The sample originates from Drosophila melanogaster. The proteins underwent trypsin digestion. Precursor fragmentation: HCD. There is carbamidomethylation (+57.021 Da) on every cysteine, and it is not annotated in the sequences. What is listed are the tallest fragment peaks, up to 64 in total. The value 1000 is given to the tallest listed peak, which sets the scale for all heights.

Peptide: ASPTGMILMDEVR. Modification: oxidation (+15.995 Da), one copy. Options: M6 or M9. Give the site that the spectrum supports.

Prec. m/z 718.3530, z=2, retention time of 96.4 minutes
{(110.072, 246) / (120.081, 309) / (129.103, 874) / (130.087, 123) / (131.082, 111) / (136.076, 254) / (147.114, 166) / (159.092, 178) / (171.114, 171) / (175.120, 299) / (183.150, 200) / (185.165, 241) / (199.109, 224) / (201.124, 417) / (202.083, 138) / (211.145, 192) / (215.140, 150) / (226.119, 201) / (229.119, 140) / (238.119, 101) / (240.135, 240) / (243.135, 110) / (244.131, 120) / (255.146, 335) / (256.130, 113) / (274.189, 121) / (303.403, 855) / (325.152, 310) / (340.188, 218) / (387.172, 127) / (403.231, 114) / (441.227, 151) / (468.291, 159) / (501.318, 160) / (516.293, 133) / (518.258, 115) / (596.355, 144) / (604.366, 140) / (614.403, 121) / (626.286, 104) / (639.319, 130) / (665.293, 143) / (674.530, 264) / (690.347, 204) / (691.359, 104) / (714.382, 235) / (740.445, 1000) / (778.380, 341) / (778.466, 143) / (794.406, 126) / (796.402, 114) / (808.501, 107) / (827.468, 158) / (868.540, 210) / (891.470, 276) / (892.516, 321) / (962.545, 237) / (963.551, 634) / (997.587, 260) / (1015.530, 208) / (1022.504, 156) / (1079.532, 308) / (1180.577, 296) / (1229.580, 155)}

Site = M9; peptide = ASPTGMILM[Oxidation]DEVR. Evidence: y5 at 665.293, y6 at 778.380 and y7 at 891.470. Fits M9. Does not fit M6.

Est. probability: 0.99
What each peak is: 131.082 (a2); 175.120 (y1); 238.119 (b3-H2O); 256.130 (b3); 274.189 (y2); 403.231 (y3); 518.258 (y4); 639.319 (y11²⁺); 665.293 (y5); 714.382 (y6-CH4SO); 778.380 (y6); 827.468 (y7-CH4SO); 891.470 (y7); 1015.530 (y9-CH4SO); 1022.504 (y8); 1079.532 (y9); 1180.577 (y10)